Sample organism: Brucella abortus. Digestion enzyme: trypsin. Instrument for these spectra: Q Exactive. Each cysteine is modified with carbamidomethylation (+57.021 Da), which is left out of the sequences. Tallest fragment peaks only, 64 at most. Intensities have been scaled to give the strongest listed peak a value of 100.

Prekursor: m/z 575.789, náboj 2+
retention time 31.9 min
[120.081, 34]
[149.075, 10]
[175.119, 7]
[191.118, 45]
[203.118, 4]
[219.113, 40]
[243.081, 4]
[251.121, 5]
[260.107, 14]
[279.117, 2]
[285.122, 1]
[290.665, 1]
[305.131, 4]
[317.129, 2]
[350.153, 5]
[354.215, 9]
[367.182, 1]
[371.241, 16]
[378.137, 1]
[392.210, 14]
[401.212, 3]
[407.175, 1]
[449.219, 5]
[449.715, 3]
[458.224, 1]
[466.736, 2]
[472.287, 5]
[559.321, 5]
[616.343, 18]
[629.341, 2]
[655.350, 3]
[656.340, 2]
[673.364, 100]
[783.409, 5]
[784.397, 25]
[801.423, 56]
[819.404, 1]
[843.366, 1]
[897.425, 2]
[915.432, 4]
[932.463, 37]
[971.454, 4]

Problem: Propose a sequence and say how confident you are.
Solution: AFMQGGSTPVR (99%)

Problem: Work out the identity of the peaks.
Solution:
* 175.119 = y1
* 371.241 = y3
* 472.287 = y4
* 559.321 = y5
* 616.343 = y6
* 673.364 = y7
* 801.423 = y8
* 401.212 = y8^2+
* 932.463 = y9
* 466.736 = y9^2+
* 219.113 = b2
* 350.153 = b3
* 354.215 = y3-NH3
* 655.350 = y7-H2O
* 656.340 = y7-NH3
* 783.409 = y8-H2O
* 784.397 = y8-NH3
* 392.210 = y8-H2O^2+
* 915.432 = y9-NH3
* 458.224 = y9-NH3^2+
* 191.118 = a2
* 251.121 = int(FM-CO)
* 260.107 = int(MQ)
* 279.117 = int(FM)
* 317.129 = int(MQG)
* 407.175 = int(FMQ)
* 120.081 = imm(F)

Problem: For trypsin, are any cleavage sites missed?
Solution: The peptide contains none.

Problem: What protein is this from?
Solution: Uncharacterized protein (BruAb1_0414, Q57EX3), residues 49 to 59.

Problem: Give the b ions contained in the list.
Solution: b2 and b3.

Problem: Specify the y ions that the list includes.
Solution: y1, y3, y4, y5, y6, y7, y8 and y9.